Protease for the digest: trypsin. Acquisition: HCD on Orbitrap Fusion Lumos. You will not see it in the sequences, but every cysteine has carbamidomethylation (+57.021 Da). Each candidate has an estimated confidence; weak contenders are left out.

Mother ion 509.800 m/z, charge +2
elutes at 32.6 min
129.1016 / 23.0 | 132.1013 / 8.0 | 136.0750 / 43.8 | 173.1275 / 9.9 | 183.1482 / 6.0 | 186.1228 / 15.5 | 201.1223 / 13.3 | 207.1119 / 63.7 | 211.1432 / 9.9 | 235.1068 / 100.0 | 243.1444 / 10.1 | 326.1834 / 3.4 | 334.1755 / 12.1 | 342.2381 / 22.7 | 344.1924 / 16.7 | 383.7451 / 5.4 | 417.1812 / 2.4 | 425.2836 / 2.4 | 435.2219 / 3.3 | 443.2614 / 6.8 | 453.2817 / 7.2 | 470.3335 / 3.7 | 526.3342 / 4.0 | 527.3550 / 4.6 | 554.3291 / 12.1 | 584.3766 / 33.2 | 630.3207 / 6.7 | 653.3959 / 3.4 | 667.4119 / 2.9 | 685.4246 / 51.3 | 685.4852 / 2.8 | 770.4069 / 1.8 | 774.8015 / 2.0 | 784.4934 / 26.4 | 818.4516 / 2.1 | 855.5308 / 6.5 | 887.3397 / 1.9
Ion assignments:
ion	m/z
y1	132.1013
imm(Y)	136.0750
int. VT-28	173.1275
int. PI-28	183.1482
int. GK	186.1228
int. VT	201.1223
a2	207.1119
int. PI	211.1432
b2	235.1068
int. GGK	243.1444
b3	334.1755
y3	342.2381
int. TGGK	344.1924
y8-18^2+	383.7451
b4	435.2219
y4	470.3335
y5	527.3550
y6	584.3766
y7-18	667.4119
y7	685.4246
y8	784.4934
y9	855.5308
First choice: YAVTGGKPIL (0.99)
Mods: none
Theoretical neutral mass: 1017.5859 Da
Intensity explained: 85%
Cleavages seen: 8 of 9
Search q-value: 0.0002
Residues the ladder does not order: P8-I9